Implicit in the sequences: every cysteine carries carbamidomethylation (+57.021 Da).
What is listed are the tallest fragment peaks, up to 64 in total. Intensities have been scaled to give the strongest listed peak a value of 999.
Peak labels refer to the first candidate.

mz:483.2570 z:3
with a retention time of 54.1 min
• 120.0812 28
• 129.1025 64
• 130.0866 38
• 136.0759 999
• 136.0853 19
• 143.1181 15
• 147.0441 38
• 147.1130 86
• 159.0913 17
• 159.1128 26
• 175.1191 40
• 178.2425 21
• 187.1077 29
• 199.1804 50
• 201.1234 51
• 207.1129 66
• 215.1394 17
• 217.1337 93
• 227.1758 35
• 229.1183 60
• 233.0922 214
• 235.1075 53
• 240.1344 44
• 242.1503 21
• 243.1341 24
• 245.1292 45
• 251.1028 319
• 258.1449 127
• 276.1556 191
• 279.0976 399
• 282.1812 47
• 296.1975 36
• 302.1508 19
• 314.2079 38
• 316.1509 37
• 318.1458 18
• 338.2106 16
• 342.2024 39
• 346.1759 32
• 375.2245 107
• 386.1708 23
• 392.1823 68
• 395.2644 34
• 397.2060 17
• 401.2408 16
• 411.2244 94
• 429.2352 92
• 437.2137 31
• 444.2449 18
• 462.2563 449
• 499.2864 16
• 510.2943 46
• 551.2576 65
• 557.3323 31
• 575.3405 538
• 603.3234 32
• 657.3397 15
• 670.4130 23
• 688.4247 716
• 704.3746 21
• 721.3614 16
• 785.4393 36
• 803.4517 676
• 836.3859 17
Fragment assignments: {"y1": 175.1191, "y3": 437.2137, "y4": 551.2576, "y6": 721.3614, "y7": 836.3859, "b5": 499.2864, "b3-NH3": 282.1812, "b4-NH3": 411.2244, "F immonium": 120.0812}
Sequence: AKVEAIN(deam)GLNFDR 50%
Observed mass: 1446.749 Da

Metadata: Sample origin: Moorella thermoacetica ATCC 39073. Experimental condition: strain: ATCC 39073. Peptides were generated by digestion with trypsin. Instrument: Orbitrap Fusion Lumos, HCD.